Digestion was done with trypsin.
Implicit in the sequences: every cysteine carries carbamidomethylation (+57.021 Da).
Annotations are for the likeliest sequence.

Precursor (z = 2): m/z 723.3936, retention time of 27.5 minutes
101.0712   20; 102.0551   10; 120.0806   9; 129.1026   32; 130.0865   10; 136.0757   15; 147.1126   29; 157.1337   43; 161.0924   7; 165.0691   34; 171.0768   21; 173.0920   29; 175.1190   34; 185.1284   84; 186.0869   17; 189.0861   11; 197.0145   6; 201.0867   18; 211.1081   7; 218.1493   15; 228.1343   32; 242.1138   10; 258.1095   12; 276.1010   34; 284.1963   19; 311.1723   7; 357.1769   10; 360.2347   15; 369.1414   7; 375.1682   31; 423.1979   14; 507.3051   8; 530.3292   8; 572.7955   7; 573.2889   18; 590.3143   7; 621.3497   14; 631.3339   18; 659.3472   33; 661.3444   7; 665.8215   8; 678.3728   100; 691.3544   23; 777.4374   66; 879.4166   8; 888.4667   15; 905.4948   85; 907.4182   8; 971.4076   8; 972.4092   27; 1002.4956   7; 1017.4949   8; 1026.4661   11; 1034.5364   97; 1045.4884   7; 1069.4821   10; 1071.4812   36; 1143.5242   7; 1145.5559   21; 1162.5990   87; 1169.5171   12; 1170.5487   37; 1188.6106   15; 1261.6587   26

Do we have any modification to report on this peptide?
No modification to report.

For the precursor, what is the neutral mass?
Multiplying (m/z − 1.00728) by 2 gives a neutral mass of 1444.773 Da.

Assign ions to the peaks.
175.1190 y(1)+
360.2347 y(3)+
507.3051 y(4)+
621.3497 y(5)+
678.3728 y(6)+
777.4374 y(7)+
905.4948 y(8)+
1034.5364 y(9)+
1162.5990 y(10)+
1261.6587 y(11)+
631.3339 y(11)++
185.1284 b(2)+
284.1963 b(3)+
661.3444 y(6)-NH3+
888.4667 y(8)-NH3+
1145.5559 y(10)-NH3+
572.7955 y(10)-H2O++
573.2889 y(10)-NH3++
157.1337 a(2)+
228.1343 VQ internal
258.1095 QE internal
357.1769 VQE internal
101.0712 imm. Q
102.0551 imm. E
120.0806 imm. F

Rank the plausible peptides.
1. ALVQEQVGNFGKR, probability 99%

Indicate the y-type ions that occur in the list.
y1, y3, y4, y5, y6, y7, y8, y9, y10 and y11.

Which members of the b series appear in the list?
b2 and b3.

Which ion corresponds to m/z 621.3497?
The ion y(5)+ accounts for m/z 621.3497: the last 5 residues (NFGKR), charge 1+.

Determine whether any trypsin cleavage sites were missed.
1, namely after K12.